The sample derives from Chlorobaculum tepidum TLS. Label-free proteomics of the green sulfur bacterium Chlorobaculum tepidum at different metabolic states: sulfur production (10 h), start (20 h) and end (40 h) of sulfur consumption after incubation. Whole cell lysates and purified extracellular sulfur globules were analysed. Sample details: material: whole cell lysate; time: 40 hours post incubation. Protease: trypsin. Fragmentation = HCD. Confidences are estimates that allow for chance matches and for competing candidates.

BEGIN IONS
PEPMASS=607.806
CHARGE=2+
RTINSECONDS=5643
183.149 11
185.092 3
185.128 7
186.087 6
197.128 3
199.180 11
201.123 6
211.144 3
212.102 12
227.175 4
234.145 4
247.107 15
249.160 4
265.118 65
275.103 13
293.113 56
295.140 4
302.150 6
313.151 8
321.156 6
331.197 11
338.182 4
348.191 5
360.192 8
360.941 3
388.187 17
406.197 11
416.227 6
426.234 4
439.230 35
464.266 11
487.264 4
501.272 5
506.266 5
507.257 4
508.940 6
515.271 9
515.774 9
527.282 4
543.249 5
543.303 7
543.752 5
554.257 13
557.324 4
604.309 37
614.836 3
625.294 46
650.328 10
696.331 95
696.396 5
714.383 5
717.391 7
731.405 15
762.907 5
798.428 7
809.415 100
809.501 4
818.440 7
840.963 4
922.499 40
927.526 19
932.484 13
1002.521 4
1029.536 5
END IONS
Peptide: EYILAADTYR
Reliability: confident
Modifications: none
Molecular formula: C55H83N13O18
Calculated monoisotopic mass: 1213.5979 Da
Explained intensity: 61%
Cleavages seen: 7 of 9
Protein match: Outer membrane lipoprotein BamD-like domain-containing protein (CT0017, Q8KGF1)
Residues: 167-176
Protein's organism: Chlorobaculum tepidum
Precursor neutral mass: 1213.597 Da
Annotated peaks: 338.182 y2; 439.230 y3; 554.257 y4; 625.294 y5; 313.151 y5^2+; 696.331 y6; 809.415 y7; 922.499 y8; 293.113 b2; 406.197 b3; 321.156 y2-NH3; 275.103 b2-H2O; 388.187 b3-H2O; 501.272 b4-H2O; 265.118 a2; 185.128 int. LA; 199.180 int. IL-CO; 227.175 int. IL